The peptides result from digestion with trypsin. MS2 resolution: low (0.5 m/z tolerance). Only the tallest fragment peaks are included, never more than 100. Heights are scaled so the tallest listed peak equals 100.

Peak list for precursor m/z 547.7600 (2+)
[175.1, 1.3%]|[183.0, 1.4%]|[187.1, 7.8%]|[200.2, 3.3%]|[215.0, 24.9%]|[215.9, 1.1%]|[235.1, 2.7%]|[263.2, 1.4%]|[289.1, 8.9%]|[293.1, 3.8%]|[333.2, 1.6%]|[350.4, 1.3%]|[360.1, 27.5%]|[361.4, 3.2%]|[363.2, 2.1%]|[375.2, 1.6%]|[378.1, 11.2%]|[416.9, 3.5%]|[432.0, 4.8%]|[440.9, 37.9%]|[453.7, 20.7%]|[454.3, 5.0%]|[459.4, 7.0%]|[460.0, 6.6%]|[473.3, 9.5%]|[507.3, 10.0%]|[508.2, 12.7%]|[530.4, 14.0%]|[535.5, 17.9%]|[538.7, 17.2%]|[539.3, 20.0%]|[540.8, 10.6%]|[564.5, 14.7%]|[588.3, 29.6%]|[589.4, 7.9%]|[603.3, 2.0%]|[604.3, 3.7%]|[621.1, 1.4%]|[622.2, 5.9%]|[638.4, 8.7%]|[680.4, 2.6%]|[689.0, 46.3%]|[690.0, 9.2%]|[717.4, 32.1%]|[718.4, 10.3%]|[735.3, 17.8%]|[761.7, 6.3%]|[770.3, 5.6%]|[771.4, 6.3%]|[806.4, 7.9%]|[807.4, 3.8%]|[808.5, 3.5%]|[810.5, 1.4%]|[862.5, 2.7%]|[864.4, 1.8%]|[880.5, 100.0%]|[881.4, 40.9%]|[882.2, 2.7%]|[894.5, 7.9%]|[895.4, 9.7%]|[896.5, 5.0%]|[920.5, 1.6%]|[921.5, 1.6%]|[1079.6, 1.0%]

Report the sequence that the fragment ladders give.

Precursor m/z 547.7600, charge 2+, neutral mass 1093.505 Da.

y ladder, read from the C-terminal end, beginning with water plus a proton (19.018):
y1 175.1: +156.1 = R
y2 289.1: +114.0 = N
y3 360.1: +71.0 = A
y4 473.3: +113.2 = possibly L/I
y5 588.3: +115.0 = D
y6 689.0: +100.7 = T
Intact peptide (MH+) less the final y ion: 405.5 = residues left unassigned

The b series goes from the N-terminus, and its starting value is a proton (1.007):
b(n) 507.3: +506.3 = residues left unassigned
b(n) 622.2: +114.9 = D
b(n) 735.3: +113.1 = possibly L/I
b(n) 806.4: +71.1 = A
b(n) 920.5: +114.1 = N
Step from the final b ion to the whole peptide (MH+ - H2O): 156.0 = R

Partial sequence: (405.5 Da)TD(113.1 Da)ANR.

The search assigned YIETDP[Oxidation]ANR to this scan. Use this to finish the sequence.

Gap 405.5 -> YIE (405.190)
Gap 113.1 -> P[Oxidation] (113.048)
Calculated mass 1093.504 Da; observed 1093.505 Da.

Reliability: 0.90
Annotated peaks: y1 175.1, y2 289.1, y3 360.1, y4 473.3, y5 588.3, y6 689.0, b4 507.3, b5 622.2, b6 735.3, b7 806.4, b8 920.5, b5-H2O 604.3, b6-H2O 717.4, a3 378.1, precursor-H2O(2+) 538.7, y5 iso1 589.4, y6 iso1 690.0, b6-H2O iso1 718.4, b7 iso1 807.4